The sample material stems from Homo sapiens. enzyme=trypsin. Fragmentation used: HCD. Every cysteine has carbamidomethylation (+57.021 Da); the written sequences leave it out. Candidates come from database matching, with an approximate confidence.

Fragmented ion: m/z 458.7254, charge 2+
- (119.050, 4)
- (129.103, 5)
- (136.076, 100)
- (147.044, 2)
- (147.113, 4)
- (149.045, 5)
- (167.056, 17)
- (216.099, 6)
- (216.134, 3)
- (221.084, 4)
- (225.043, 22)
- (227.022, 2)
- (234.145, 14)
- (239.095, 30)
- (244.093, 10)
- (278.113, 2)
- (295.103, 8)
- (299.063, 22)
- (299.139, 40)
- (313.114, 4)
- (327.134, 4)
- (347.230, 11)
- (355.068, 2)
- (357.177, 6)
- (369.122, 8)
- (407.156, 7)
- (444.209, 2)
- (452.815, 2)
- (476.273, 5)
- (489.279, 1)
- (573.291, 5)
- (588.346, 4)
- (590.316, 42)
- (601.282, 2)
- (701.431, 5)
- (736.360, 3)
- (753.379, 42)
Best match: YYNELSK, 0.99
Molecular formula: C42H61N9O14
Calculated monoisotopic mass: 915.4338 Da
Precursor mass error: +2.7 ppm
Matched intensity: 68%
Bond coverage: 6 of 6
Protein match: 4-galactosyl-N-acetylglucosaminide 3-alpha-L-fucosyltransferase 9 (FUT9, Q9Y231)
Protein positions: 205-211
Taxon: Homo sapiens
Precursor neutral mass: 915.436 Da
Fragment matches: 147.113: y1, 234.145: y2, 347.230: y3, 476.273: y4, 590.316: y5, 753.379: y6, 327.134: b2, 129.103: y1-H2O, 216.134: y2-H2O, 573.291: y5-NH3, 736.360: y6-NH3, 299.139: a2, 216.099: int. NE-CO, 244.093: int. NE, 278.113: int. YN, 357.177: int. NEL, 407.156: int. YNE, 444.209: int. NELS, 136.076: immonium Y